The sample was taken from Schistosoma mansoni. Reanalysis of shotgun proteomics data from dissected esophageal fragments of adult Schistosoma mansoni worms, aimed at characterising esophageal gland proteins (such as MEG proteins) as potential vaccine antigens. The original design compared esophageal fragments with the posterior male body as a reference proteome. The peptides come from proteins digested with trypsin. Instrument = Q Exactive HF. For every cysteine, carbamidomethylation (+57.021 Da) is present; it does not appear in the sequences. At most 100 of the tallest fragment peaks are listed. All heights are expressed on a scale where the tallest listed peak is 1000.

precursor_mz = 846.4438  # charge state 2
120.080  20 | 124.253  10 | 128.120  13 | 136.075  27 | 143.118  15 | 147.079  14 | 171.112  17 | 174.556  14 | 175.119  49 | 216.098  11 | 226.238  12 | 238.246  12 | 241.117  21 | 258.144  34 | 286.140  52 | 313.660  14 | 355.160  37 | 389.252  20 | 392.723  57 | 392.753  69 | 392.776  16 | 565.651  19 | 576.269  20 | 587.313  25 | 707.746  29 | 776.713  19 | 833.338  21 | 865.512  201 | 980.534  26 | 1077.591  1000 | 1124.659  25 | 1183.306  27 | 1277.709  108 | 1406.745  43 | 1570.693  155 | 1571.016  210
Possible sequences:
#1 DGLESLPDSYLILTR, probability 0.99
Theoretical neutral mass: 1690.8778 Da; Bonds covered: 7 of 14; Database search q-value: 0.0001; From protein: Titin (A0A5K4F423); Position in protein: 5584-5598; Measured neutral mass: 1690.873 Da; Residues the ladder does not order: D1-L3, S5-L6, S9-I12, L13-T14
Annotated peaks:
175.119: y1
389.252: y3
865.512: y7
980.534: y8
1077.591: y9
1277.709: y11
1406.745: y12
286.140: b3
258.144: a3
143.118: internal GL-CO
171.112: internal GL
576.269: internal PDSYL
136.075: immonium Y